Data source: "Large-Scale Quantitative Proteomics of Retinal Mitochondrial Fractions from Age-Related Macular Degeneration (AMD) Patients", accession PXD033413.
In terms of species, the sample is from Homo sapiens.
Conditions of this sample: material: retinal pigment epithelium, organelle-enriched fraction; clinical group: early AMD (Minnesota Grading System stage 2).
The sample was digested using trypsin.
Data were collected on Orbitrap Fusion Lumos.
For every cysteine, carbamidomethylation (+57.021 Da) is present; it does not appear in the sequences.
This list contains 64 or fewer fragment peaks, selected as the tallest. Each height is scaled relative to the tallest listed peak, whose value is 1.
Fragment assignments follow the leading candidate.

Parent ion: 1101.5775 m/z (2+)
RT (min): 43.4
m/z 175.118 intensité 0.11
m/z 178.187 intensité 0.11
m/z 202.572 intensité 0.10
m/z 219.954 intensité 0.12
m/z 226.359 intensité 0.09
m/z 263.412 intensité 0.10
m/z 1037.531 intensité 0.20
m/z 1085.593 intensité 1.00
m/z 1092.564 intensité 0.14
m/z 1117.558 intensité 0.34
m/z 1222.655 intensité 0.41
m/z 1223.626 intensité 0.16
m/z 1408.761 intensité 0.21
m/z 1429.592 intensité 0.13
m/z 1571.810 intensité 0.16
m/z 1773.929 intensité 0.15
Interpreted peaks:
175.118 → y1
1085.593 → y10
1222.655 → y11
1408.761 → y13
1571.810 → y14
1773.929 → y16
1037.531 → y20²⁺
1117.558 → b11
1092.564 → precursor-H2O²⁺
First choice: KGSGVTTYSVHPGTVQSELVR
Confidence: fairly confident
Modified residues: none; Error: -1.6 ppm; Backbone bonds with an ion: 7 of 20; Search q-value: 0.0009; From protein: Retinol dehydrogenase 11 (RDH11, Q8TC12); Observed mass: 2201.140 Da; Peptide ends: one end was not made by the enzyme; Residues the ladder does not order: G2-V5, S9-V10, P12-V20